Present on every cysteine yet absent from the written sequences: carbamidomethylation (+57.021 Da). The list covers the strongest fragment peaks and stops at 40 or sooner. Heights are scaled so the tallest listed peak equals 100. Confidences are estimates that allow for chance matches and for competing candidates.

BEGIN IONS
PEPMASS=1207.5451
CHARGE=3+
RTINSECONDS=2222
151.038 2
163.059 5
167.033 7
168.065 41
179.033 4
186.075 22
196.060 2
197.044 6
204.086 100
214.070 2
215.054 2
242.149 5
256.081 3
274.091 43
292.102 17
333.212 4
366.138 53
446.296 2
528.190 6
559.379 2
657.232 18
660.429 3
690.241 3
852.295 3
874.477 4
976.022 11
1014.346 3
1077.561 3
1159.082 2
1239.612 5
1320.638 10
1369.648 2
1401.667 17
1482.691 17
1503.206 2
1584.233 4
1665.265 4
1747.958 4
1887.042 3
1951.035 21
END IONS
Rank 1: LQLSNGN(+1872.65)M(+15.99)TLTLLSVK 0.90
Mass error: +2.2 ppm
Residues the ladder does not order: L1-Q2, L3-L10, S14-K16
Fragment annotation:
204.086: HexNAc oxonium
366.138: HexHexNAc oxonium
274.091: NeuAc-H2O oxonium
168.065: HexNAc-2H2O oxonium
186.075: HexNAc-H2O oxonium
1951.035: Y1
657.232: HexHexNAcNeuAc oxonium
292.102: NeuAc oxonium
976.022: Y1²⁺
1320.638: Y5²⁺
528.190: Hex2HexNAc oxonium
242.149: b2
1239.612: Y4²⁺
333.212: y3
874.477: Y0²⁺
1747.958: Y0
1077.561: Y2²⁺
660.429: y6
446.296: y4
559.379: y5

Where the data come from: Digestion of the proteins employed trypsin. For these spectra the fragmentation method was HCD.